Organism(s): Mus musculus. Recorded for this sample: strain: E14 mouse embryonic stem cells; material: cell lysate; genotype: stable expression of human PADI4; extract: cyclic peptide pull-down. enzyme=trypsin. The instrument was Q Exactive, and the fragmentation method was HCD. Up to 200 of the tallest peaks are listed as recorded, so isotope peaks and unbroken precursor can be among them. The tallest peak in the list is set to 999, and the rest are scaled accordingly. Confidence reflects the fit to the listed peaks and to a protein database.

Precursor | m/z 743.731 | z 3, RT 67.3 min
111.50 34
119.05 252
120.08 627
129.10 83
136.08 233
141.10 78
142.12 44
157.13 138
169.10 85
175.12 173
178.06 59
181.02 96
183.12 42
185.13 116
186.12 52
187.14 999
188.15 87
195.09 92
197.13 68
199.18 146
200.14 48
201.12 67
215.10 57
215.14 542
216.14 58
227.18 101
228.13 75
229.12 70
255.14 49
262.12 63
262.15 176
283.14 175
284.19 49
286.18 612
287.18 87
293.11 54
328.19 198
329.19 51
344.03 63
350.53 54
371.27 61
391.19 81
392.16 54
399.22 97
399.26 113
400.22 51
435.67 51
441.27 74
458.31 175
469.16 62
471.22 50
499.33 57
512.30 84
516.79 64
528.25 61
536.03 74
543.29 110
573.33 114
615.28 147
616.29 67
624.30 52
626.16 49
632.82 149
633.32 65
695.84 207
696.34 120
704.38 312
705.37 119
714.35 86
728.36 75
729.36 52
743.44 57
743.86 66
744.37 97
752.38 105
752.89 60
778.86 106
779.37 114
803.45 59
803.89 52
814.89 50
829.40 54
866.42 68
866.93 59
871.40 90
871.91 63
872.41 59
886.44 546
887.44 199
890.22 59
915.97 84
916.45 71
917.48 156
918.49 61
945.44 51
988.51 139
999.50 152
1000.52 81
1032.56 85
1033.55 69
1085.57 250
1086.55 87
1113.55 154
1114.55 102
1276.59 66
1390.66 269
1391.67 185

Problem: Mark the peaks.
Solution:
* 175.12 = y1 +R
* 262.15 = y2 +S
* 391.19 = y3 +E
* 528.25 = y4 +H
* 615.28 = y5 +S
* 728.36 = y6 +I
* 829.40 = y7 +T
* 886.44 = y8 +G
* 999.50 = y9 +I
* 1113.55 = y10 +N
* 1390.66 = y13 +GGY
* 695.84 = y13++
* 752.38 = y14++ +I
* 866.42 = y16++ +DL
* 915.97 = y17++ +V
* 215.14 = b2 +TI
* 286.18 = b3 +A
* 399.26 = b4 +I
* 197.13 = b2-H2O
* 187.14 = a2
* 371.27 = a4
* 157.13 = IA-CO internal
* 185.13 = IA internal
* 199.18 = LI-CO internal
* 200.14 = NI-CO internal
* 201.12 = IS internal
* 227.18 = LI internal
* 228.13 = NI internal
* 229.12 = DL internal
* 284.19 = AIV internal
* 328.19 = IVD internal
* 392.16 = GGYN internal
* 441.27 = IVDL internal
* 136.08 = imm Y
* 188.15 = a2 13C
* 216.14 = b2 13C
* 287.18 = b3 13C
* 329.19 = IVD internal 13C
* 616.29 = y5 13C
* 696.34 = y13++ 13C
* 729.36 = y6 13C
* 866.93 = y16++ 13C
* 887.44 = y8 13C
* 1114.55 = y10 13C
* 1391.67 = y13 13C

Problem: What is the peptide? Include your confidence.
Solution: {"TIAIVDLIGGYNIGTISHESR": "99%"}
Probable second peptide in the scan: GHNC(+57.02)PKPVLNFYEANFPANVMDVIAR, charge 4, m/z 744.12; its peaks: b2 195.09, y4 458.31, b4 469.16, y5 573.33, y6 704.38, y7 803.45, y8 917.48, y10 1085.57